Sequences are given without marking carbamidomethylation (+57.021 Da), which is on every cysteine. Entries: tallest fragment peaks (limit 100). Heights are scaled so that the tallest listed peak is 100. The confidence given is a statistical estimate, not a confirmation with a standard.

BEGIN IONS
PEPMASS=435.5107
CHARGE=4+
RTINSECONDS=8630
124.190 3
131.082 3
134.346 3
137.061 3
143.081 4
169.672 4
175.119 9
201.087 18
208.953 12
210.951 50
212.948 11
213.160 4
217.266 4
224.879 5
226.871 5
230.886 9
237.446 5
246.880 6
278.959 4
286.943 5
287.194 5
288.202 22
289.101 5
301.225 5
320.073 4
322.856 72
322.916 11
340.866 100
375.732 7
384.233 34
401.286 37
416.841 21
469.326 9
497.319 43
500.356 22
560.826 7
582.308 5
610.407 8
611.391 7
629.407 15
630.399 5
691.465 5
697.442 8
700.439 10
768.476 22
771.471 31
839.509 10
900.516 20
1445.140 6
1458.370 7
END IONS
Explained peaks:
- 143.081: internal AA
- 175.119: y1
- 201.087: internal AE
- 213.160: internal VL
- 288.202: y2
- 375.732: b7-H2O++
- 384.233: b3
- 401.286: y3
- 469.326: a4
- 497.319: b4
- 500.356: y4
- 610.407: b5
- 611.391: y5-H2O
- 629.407: y5
- 697.442: b6
- 700.439: y6
- 768.476: b7
- 771.471: y7
- 839.509: b8
- 900.516: y8
Assignment: RQVLLSAAEAAEVILR, 99%
Molecular formula: C76H135N23O23 | Precursor mass error: +2.1 ppm | Organism: Homo sapiens | Precursor neutral mass: 1738.014 Da

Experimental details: Sample organism: Homo sapiens. The sample: run type: fraction series; strain: HEK293; material: cells; dose: 250 µg peptide; fraction: 03. The sample was digested using trypsin. Frag. method: HCD.